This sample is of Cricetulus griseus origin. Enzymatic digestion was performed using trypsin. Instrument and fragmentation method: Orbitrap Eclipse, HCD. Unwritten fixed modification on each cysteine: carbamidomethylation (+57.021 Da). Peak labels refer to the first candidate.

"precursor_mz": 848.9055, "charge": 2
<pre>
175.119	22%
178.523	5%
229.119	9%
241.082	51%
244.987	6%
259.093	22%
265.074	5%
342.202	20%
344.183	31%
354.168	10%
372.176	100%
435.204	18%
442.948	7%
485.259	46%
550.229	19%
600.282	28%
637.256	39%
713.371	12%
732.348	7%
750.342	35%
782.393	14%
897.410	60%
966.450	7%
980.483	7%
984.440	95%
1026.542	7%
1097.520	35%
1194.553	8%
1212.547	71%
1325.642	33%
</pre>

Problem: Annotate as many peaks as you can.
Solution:
175.119: y1
435.204: y3
550.229: y4
637.256: y5
750.342: y6
897.410: y7
984.440: y8
1097.520: y9
1212.547: y10
1325.642: y11
259.093: b2
372.176: b3
485.259: b4
600.282: b5
713.371: b6
732.348: y6-H2O
966.450: y8-H2O
1194.553: y10-H2O
241.082: b2-H2O
354.168: b3-H2O
782.393: b7-H2O
344.183: a3
229.119: int LD
342.202: int ILD

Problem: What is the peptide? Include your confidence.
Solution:
1. [+42.0106]-SEILDLSFLSDMER, 0.99